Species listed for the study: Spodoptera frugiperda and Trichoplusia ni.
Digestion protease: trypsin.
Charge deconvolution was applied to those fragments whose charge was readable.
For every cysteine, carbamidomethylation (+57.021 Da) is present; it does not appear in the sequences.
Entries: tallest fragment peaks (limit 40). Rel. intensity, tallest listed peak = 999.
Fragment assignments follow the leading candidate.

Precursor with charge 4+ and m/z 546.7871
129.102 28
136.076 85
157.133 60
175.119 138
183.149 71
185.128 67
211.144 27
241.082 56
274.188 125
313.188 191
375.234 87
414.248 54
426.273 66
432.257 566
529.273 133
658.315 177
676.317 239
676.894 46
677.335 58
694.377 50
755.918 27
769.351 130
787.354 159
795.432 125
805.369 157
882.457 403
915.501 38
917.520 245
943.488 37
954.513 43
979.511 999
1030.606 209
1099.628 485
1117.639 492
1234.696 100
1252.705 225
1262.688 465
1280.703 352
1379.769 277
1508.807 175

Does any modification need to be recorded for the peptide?
Negative.

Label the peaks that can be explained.
| m/z | ion |
|---|---|
| 175.119 | y1 |
| 274.188 | y2 |
| 375.234 | y3 |
| 432.257 | y4 |
| 805.369 | y7 |
| 185.128 | b2 |
| 313.188 | b3 |
| 426.273 | b4 |
| 917.520 | b8 |
| 1030.606 | b9 |
| 1117.639 | b10 |
| 1280.703 | b11 |
| 1379.769 | b12 |
| 1508.807 | b13 |
| 414.248 | y4-H2O |
| 529.273 | y5-H2O |
| 658.315 | y6-H2O |
| 787.354 | y7-H2O |
| 1099.628 | b10-H2O |
| 1262.688 | b11-H2O |
| 157.133 | a2 |
| 1252.705 | a11 |
| 136.076 | imm Y |

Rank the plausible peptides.
LAQLKPEHLSYVEEDGTVR (high)